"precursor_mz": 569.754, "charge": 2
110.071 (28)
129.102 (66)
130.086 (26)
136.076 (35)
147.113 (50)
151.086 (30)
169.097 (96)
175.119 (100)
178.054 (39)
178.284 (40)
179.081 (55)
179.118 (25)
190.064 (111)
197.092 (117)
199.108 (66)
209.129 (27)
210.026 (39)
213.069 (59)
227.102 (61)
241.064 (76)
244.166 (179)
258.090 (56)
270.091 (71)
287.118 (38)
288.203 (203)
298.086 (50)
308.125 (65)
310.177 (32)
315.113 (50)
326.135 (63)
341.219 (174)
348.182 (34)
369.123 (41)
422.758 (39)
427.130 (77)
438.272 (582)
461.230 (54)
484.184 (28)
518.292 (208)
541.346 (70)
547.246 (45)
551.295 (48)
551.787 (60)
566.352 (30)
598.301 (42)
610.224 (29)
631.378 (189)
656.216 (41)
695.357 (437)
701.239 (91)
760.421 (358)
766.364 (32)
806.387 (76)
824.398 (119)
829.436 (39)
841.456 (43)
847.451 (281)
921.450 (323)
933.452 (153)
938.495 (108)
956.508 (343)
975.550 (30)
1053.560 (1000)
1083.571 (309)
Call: [Carbamidomethyl]-C[Carbamidomethyl]PEPC[Carbamidomethyl]PPPK (confidence 0.90)
Mods: carbamidomethylation on the N-terminus, carbamidomethylation on C1 and carbamidomethylation on C5; Calculated monoisotopic mass: 1137.4947 Da; Matched intensity: 33%; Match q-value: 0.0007
Peak labels: 147.113 = y_1; 244.166 = y_2; 341.219 = y_3; 438.272 = y_4; 598.301 = y_5; 695.357 = y_6; 348.182 = y_6++; 824.398 = y_7; 921.450 = y_8; 461.230 = y_8++; 315.113 = b_2; 701.239 = b_5; 129.102 = y_1-H2O; 130.086 = y_1-NH3; 806.387 = y_7-H2O; 190.064 = a_1; 287.118 = a_2; 484.184 = internal-PEPC[Carbamidomethyl]

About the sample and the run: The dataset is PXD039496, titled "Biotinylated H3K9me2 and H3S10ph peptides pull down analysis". Organism of origin: Mus musculus. Digestion of the proteins employed trypsin. Source instrument: Orbitrap Fusion Lumos. The software merged each recognised isotope cluster into one peak at charge 1.